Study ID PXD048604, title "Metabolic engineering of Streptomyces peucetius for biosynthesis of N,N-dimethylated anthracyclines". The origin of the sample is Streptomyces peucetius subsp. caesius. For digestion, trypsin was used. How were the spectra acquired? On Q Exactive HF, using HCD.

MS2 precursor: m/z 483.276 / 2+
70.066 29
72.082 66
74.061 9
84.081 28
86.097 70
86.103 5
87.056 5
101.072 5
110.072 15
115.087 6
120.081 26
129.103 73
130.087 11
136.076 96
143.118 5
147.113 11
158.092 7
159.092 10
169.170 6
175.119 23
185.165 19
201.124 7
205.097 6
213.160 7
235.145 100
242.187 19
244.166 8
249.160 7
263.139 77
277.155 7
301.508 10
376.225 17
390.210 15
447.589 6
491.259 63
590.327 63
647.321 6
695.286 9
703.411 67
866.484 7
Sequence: VYIVTGASR
Chance of being right: 50%
Lower-ranked matches: VYLVTGASR, probability 50%
The sequence fits with Ile and with Leu.
Neutral mass: 964.537 Da
Annotated peaks, assuming the first: y1 175.12; y4 390.21; y5 491.26; y6 590.33; y7 703.41; b2 263.14; b3 376.23; y1-NH3 158.09; a2 235.15; internal IV-CO 185.17; internal VT 201.12; internal IV 213.16; internal YI-CO 249.16; internal YI 277.16; Imm-V 72.08; Imm-T 74.06; Imm-L/I 86.10; Imm-Y 136.08